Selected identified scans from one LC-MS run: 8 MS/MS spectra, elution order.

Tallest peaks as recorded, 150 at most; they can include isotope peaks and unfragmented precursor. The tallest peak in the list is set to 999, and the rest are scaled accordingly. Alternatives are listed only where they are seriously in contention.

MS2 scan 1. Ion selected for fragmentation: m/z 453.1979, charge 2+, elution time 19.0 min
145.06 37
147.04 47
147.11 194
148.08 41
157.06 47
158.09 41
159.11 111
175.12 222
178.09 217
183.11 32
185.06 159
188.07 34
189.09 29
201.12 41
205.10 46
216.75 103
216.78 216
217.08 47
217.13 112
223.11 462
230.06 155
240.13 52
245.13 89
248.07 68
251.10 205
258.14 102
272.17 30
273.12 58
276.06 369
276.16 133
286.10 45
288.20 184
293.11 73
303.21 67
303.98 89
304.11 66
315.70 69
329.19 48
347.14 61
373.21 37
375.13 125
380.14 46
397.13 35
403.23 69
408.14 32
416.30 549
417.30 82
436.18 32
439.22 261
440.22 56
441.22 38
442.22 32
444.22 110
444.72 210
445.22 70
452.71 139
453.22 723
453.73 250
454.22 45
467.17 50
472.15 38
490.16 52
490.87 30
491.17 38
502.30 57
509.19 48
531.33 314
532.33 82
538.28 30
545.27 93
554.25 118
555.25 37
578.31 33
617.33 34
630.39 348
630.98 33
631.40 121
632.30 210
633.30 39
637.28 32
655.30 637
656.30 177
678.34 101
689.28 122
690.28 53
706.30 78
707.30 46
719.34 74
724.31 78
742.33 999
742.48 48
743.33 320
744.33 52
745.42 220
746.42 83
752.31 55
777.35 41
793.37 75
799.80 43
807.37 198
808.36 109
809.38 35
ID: YSTDYEK [0.99]
Order taken from the database: none
Explained peaks: 147.11 -> y1+ | 223.11 -> a2+ | 251.10 -> b2+ | 258.14 -> y2-H2O+ | 276.16 -> y2+ | 286.10 -> internal STD-H2O | 304.11 -> internal STD | 408.14 -> internal DYE | 439.22 -> y3+ | 440.22 -> y3+ 13C | 467.17 -> b4+ | 509.19 -> internal TDYE | 554.25 -> y4+ | 555.25 -> y4+ 13C | 637.28 -> y5-H2O+ | 655.30 -> y5+ | 656.30 -> y5+ 13C | 724.31 -> y6-H2O+ | 742.33 -> y6+ | 743.33 -> y6+ 13C | 744.33 -> y6+ 13C2

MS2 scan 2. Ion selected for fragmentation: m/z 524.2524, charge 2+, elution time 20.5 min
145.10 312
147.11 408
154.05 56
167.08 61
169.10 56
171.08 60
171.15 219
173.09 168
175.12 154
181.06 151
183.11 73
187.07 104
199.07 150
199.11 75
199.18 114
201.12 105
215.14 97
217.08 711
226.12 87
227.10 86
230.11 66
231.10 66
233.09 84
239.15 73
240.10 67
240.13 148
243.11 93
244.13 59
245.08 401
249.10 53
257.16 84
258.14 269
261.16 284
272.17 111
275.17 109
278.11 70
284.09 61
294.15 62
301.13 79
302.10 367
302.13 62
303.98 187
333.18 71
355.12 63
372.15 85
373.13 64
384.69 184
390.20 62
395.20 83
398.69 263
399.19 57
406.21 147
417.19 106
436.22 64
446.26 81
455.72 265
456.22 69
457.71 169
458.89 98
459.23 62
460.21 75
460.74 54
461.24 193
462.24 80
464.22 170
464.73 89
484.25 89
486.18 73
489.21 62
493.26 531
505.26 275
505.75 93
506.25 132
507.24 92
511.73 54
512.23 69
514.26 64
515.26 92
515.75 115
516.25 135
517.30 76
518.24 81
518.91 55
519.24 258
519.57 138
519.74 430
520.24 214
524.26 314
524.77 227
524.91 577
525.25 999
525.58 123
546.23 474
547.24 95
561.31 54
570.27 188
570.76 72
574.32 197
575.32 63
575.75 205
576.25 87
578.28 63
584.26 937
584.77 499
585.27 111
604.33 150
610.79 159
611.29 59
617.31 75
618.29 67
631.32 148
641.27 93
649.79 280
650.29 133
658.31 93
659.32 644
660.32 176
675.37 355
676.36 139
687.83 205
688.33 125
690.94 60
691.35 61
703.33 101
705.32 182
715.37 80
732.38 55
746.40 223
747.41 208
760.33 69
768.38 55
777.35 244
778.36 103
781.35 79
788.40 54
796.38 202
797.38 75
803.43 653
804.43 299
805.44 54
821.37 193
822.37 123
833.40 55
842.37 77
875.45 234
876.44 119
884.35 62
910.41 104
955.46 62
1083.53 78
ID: DEGATLAENK [0.99]
Order taken from the database: D1-E2
Explained peaks: 147.11 -> y1+ | 217.08 -> a2+ | 230.11 -> internal GAT | 244.13 -> y2-NH3+ | 245.08 -> b2+ | 261.16 -> y2+ | 284.09 -> b3-H2O+ | 302.10 -> b3+ | 355.12 -> b4-H2O+ | 373.13 -> b4+ | 390.20 -> y3+ | 461.24 -> y4+ | 462.24 -> y4+ 13C | 524.26 -> p++ | 574.32 -> y5+ | 658.31 -> b7+ | 675.37 -> y6+ | 746.40 -> y7+ | 747.41 -> y7+ 13C | 803.43 -> y8+ | 804.43 -> y8+ 13C
Likely also present: RMEELHNQEMQK, 3+, precursor 524.91. Ions: 275.17 -> y2+ | 406.21 -> y3+ | 417.19 -> b3+ | 546.23 -> b4+ | 659.32 -> b5+ | 777.35 -> y6+ | 796.38 -> b6+

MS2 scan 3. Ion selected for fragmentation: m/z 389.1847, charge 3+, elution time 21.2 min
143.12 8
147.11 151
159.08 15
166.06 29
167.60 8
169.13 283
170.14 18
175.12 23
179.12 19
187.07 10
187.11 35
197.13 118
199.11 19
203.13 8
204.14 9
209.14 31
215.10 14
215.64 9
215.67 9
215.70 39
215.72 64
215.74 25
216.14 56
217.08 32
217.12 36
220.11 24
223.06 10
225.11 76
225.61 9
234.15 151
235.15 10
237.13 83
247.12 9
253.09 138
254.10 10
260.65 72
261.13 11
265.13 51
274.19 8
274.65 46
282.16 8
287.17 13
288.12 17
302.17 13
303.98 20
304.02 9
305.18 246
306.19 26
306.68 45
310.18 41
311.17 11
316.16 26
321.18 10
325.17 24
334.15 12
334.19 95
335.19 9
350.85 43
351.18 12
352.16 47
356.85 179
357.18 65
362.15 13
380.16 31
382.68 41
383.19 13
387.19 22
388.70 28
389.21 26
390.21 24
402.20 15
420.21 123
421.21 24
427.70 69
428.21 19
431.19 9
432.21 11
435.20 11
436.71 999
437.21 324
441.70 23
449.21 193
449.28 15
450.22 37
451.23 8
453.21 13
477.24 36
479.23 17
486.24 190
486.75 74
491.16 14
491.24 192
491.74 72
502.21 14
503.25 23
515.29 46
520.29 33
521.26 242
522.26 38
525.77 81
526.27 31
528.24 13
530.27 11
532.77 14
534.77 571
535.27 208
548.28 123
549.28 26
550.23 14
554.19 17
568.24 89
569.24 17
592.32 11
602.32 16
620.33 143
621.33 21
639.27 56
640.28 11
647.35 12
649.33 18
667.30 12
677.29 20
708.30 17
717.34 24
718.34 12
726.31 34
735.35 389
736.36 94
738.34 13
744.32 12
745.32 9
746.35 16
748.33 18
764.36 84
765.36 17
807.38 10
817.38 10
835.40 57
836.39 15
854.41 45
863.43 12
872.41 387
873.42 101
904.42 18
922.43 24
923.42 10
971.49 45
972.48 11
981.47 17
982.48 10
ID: AC[+57.0215]IGDTLC[+57.0215]QK [0.90]
Order taken from the database: A1-G4, C8-Q9
Explained peaks: 147.11 -> y1+ | 274.65 -> y4++ | 316.16 -> y5-H2O++ | 325.17 -> y5++ | 382.68 -> y6++ | 383.19 -> y6++ 13C | 435.20 -> y3+ | 530.27 -> y4-H2O+ | 548.28 -> y4+ | 549.28 -> y4+ 13C | 649.33 -> y5+ | 746.35 -> y6-H2O+ | 764.36 -> y6+ | 765.36 -> y6+ 13C
Likely also present: VPVHDVTDASK, 3+, precursor 389.87. Ions: 197.13 -> b2+ | 234.15 -> y2+ | 305.18 -> y3+ | 420.21 -> y4+ | 521.26 -> y5+ | 620.33 -> y6+ | 647.35 -> b6+ | 735.35 -> y7+ | 863.43 -> b8+ | 872.41 -> y8+

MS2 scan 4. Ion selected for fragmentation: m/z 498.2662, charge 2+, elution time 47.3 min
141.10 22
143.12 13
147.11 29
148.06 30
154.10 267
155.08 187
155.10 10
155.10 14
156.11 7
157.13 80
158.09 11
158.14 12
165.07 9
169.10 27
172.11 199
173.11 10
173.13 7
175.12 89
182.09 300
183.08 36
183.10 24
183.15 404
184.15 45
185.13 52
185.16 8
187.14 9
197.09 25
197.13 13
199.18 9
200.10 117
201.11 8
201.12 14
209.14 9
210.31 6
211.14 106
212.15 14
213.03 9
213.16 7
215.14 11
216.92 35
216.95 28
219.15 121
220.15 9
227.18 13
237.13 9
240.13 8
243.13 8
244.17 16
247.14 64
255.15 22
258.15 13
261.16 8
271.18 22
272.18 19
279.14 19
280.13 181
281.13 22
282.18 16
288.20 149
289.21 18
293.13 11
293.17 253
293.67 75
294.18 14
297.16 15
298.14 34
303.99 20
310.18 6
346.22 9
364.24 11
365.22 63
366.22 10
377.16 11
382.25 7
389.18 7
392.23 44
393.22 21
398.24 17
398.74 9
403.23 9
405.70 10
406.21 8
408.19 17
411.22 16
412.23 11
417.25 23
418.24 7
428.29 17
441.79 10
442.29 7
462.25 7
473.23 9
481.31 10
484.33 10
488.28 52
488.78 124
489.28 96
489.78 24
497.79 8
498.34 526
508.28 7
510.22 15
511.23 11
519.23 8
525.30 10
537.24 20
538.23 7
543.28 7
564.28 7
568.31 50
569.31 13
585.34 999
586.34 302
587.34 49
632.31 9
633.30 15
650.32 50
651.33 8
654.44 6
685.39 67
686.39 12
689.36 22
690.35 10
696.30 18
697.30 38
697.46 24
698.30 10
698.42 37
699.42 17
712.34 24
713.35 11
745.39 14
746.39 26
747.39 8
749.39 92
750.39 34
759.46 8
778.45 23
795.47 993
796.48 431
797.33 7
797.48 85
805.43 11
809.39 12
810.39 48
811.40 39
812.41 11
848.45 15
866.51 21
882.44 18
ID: FVVLEM[+15.9949]GGK [0.90]
Order taken from the database: none
Explained peaks: 147.11 -> y1+ | 219.15 -> a2+ | 220.15 -> a2+ 13C | 247.14 -> b2+ | 261.16 -> y3+ | 346.22 -> b3+ | 408.19 -> y4+ | 473.23 -> y5-CH4SO+ | 519.23 -> y5-H2O+ | 537.24 -> y5+ | 632.31 -> y6-H2O+ | 650.32 -> y6+ | 685.39 -> y7-CH4SO+ | 686.39 -> y7-CH4SO+ 13C | 749.39 -> y7+ | 750.39 -> y7+ 13C | 848.45 -> y8+
Likely also present: QAPIPAELR, 2+, precursor 497.79. Ions: 175.12 -> y1+ | 200.10 -> b2+ | 288.20 -> y2+ | 297.16 -> b3+ | 417.25 -> y3+ | 488.28 -> y4+ | 585.34 -> y5+ | 698.42 -> y6+ | 795.47 -> y7+ | 866.51 -> y8+

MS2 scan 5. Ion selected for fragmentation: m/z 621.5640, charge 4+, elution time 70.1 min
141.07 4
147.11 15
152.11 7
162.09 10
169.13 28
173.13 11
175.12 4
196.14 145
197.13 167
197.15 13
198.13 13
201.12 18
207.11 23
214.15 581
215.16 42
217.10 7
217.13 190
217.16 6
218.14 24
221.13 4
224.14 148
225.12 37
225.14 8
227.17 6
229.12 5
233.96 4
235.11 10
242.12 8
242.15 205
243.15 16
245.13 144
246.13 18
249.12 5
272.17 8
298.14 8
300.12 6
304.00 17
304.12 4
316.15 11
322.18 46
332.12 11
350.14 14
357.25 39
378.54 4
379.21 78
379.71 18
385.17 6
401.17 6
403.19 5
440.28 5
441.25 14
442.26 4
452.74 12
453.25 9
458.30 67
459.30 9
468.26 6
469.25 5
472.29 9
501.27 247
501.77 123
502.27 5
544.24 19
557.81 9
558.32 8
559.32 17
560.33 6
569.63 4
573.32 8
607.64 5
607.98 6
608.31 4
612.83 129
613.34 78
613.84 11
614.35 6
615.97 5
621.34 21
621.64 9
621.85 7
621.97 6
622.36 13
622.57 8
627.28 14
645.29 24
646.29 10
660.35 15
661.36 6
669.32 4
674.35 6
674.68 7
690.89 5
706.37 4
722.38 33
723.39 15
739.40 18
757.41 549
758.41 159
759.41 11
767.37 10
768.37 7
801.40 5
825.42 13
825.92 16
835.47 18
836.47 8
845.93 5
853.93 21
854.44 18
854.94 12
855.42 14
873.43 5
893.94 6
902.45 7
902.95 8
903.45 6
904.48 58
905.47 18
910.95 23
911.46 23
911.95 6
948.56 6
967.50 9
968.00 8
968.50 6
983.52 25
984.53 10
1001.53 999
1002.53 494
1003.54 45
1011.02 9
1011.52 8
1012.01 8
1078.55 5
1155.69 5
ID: FSDLSLNGPQDHSHLLYSTVPR [0.90]
Order taken from the database: F1-S2, P9-H14, T19-V20
Explained peaks: 175.12 -> y1+ | 207.11 -> a2+ | 217.10 -> b2-H2O+ | 235.11 -> b2+ | 272.17 -> y2+ | 332.12 -> b3-H2O+ | 350.14 -> b3+ | 472.29 -> y4+ | 559.32 -> y5+ | 560.33 -> y5+ 13C | 569.63 -> y15+++ | 607.64 -> y16+++ | 607.98 -> y16+++ 13C | 608.31 -> y16+++ 13C2 | 674.35 -> y18+++ | 674.68 -> y18+++ 13C | 722.38 -> y6+ | 723.39 -> y6+ 13C | 825.42 -> y14++ | 825.92 -> y14++ 13C | 835.47 -> y7+ | 836.47 -> y7+ 13C | 853.93 -> y15++ | 902.45 -> y16-NH3++ | 902.95 -> y16-NH3++ 13C | 903.45 -> y16-NH3++ 13C2 | 910.95 -> y16++ | 911.46 -> y16++ 13C | 948.56 -> y8+ | 967.50 -> y17++ | 968.00 -> y17++ 13C | 968.50 -> y17++ 13C2 | 1011.02 -> y18++ | 1011.52 -> y18++ 13C

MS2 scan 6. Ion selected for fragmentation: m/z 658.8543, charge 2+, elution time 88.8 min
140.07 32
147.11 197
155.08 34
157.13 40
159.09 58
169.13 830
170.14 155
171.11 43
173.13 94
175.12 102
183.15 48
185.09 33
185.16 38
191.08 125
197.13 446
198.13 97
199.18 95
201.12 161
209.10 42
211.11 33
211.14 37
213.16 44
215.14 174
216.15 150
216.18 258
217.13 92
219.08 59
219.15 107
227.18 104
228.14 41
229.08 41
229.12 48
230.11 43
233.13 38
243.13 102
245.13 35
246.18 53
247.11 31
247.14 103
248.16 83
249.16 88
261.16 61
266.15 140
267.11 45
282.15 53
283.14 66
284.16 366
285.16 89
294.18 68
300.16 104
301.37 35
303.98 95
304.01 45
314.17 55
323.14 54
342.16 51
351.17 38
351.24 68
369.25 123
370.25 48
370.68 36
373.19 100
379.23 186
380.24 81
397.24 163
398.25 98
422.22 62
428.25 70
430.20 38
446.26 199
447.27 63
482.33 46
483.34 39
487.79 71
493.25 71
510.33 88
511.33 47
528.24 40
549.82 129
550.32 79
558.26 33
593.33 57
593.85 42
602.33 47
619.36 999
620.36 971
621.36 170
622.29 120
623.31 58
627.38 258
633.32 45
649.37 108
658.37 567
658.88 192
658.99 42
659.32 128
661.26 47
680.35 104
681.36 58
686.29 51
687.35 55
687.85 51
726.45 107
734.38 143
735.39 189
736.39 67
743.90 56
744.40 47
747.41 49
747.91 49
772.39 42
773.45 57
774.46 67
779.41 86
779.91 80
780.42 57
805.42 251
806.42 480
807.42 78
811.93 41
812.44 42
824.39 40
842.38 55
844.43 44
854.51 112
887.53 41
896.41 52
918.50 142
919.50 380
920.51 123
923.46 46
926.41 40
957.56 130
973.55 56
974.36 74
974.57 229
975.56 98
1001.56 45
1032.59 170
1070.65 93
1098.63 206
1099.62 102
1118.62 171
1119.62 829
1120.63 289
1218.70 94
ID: M[+15.9949]APFQVPEILR [0.90]
Order taken from the database: M1-A2, P3-F4, P7-L10
Explained peaks: 155.08 -> b2-CH4SO+ | 175.12 -> y1+ | 191.08 -> a2+ | 219.08 -> b2+ | 549.82 -> y9++ | 550.32 -> y9++ 13C | 627.38 -> y5+ | 726.45 -> y6+ | 854.51 -> y7+ | 1098.63 -> y9+ | 1099.62 -> y9+ 13C

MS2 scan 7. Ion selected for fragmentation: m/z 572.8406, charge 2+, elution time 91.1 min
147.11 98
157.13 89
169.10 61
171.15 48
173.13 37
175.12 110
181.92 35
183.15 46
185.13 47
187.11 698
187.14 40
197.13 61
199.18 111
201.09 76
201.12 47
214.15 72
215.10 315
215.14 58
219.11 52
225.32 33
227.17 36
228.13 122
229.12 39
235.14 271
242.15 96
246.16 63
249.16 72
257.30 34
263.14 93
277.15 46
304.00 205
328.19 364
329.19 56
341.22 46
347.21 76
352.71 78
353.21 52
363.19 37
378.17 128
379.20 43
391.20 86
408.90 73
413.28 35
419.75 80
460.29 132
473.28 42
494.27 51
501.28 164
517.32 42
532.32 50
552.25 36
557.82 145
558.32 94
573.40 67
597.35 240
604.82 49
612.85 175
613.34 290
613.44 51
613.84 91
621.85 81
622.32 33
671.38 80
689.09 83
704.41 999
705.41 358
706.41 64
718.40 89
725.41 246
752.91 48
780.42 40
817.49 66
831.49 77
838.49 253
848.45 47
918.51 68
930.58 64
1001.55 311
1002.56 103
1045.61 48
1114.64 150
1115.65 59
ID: VDLLPLYVGR [0.99]
Order taken from the database: P5-L6, Y7-G9
Explained peaks: 175.12 -> y1+ | 187.11 -> a2+ | 215.10 -> b2+ | 328.19 -> b3+ | 329.19 -> b3+ 13C | 352.71 -> y6++ | 353.21 -> y6++ 13C | 473.28 -> internal PLYV | 494.27 -> y4+ | 704.41 -> y6+ | 705.41 -> y6+ 13C | 706.41 -> y6+ 13C2 | 817.49 -> y7+ | 930.58 -> y8+ | 1045.61 -> y9+
Likely also present: DVYVQLYLQHLTAR, 3+, precursor 573.65. Ions: 246.16 -> y2+ | 347.21 -> y3+ | 378.17 -> b3+ | 460.29 -> y4+ | 597.35 -> y5+ | 725.41 -> y6+ | 838.49 -> y7+ | 1001.55 -> y8+ | 1114.64 -> y9+

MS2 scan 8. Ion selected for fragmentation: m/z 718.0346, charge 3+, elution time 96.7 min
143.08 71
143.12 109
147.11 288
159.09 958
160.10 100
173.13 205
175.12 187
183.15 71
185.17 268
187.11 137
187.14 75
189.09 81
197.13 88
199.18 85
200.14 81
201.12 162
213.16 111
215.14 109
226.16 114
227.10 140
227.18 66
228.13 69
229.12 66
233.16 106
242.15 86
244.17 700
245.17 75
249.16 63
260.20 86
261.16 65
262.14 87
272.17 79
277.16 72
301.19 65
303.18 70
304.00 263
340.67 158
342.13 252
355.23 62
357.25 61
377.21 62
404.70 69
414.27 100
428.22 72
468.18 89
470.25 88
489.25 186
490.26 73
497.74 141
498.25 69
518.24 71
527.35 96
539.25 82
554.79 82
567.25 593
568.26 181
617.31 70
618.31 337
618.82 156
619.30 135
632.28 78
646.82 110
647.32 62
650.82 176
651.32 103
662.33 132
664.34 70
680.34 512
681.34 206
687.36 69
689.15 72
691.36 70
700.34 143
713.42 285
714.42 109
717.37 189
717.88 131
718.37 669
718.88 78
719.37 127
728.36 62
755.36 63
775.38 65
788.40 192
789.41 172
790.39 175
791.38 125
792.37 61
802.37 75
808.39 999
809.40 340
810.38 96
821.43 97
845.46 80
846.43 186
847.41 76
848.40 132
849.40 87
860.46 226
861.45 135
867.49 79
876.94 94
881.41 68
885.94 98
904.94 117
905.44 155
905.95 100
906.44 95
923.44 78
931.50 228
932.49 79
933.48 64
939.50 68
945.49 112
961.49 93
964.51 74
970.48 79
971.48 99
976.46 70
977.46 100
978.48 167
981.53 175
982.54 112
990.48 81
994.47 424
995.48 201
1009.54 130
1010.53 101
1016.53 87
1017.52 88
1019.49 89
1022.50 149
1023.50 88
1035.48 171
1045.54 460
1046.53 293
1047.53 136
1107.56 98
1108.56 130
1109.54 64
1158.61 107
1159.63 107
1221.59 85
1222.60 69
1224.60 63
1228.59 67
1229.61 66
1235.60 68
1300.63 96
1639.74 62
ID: HTDNVIQWLNAM[+15.9949]GEIGLPK [0.99]
Order taken from the database: H1-N4, G13-E14
Explained peaks: 147.11 -> y1+ | 159.09 -> W immonium | 160.10 -> W immonium 13C | 185.17 -> internal VI-CO | 200.14 -> internal LN-CO | 213.16 -> internal VI | 226.16 -> y2-H2O+ | 228.13 -> internal LN | 242.15 -> internal IQ | 244.17 -> y2+ | 245.17 -> y2+ 13C | 340.67 -> b6++ | 357.25 -> y3+ | 404.70 -> b7++ | 414.27 -> y4+ | 468.18 -> b4+ | 497.74 -> b8++ | 527.35 -> y5+ | 567.25 -> b5+ | 568.26 -> b5+ 13C | 646.82 -> b11++ | 662.33 -> b6-H2O+ | 664.34 -> y12-NH3++ | 680.34 -> b6+ | 681.34 -> b6+ 13C | 713.42 -> y7+ | 714.42 -> y7+ 13C | 728.36 -> y13-NH3++ | 790.39 -> b7-H2O+ | 791.38 -> b7-NH3+ | 808.39 -> b7+ | 809.40 -> b7+ 13C | 860.46 -> y8+ | 867.49 -> y9-CH4SO+ | 931.50 -> y9+ | 976.46 -> b8-H2O+ | 977.46 -> b8-NH3+ | 994.47 -> b8+ | 995.48 -> b8+ 13C | 1045.54 -> y10+ | 1107.56 -> b9+ | 1108.56 -> b9+ 13C | 1158.61 -> y11+ | 1159.63 -> y11+ 13C | 1221.59 -> b10+ | 1222.60 -> b10+ 13C

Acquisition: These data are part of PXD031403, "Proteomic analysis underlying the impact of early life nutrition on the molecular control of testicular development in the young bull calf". The sample was prepared from Bos taurus. Sample conditions: material: testes parenchyma. Protease for the digest: trypsin. How were the spectra acquired? On Q Exactive, using HCD.